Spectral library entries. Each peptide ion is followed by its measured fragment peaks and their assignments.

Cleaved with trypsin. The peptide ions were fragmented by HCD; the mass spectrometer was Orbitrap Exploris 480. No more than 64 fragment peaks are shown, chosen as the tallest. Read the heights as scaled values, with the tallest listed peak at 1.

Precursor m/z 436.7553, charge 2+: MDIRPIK
110.071[0.42]
112.087[0.07] "imm. R-NH3"
115.086[0.06]
116.070[0.06]
120.081[0.23]
123.011[0.06]
129.102[0.68] "y1-H2O"
130.086[0.50] "y1-NH3"
136.076[0.49]
143.118[0.06]
147.113[0.55] "y1"
156.076[0.05]
157.133[0.05]
158.092[0.07]
173.128[0.07]
174.058[0.08]
175.087[0.06]
175.119[0.37]
183.113[0.08]
183.149[0.08]
197.128[0.06]
201.069[0.13]
201.123[0.29]
209.103[0.06]
219.080[0.12] "a2"
225.099[0.06]
226.155[0.08]
228.105[0.07]
229.118[0.11]
232.141[0.07]
239.114[0.09]
244.166[0.37]
247.075[0.16] "b2"
253.166[0.11]
270.193[0.10]
313.721[0.29] "y5++"
322.187[0.21]
357.249[0.11] "y3"
363.181[0.09]
385.219[0.12] "int DIR"
388.156[0.11]
417.257[0.07]
452.334[0.23]
452.677[0.16]
480.329[0.18] "int IRPI"
483.198[0.11]
491.240[0.06]
498.339[0.14]
513.350[0.17] "y4"
516.260[0.13] "b4"
530.343[0.16]
567.361[0.06]
608.424[0.06]
609.410[0.06] "y5-NH3"
613.366[0.13]
613.430[0.06]
626.434[0.68] "y5"
643.429[0.15]
656.371[0.06]
698.401[0.29] "a6"
723.451[0.08] "y6-H2O"
724.438[0.11] "y6-NH3"
726.396[0.12] "b6"
741.461[1.00] "y6"
Confidence: 0.98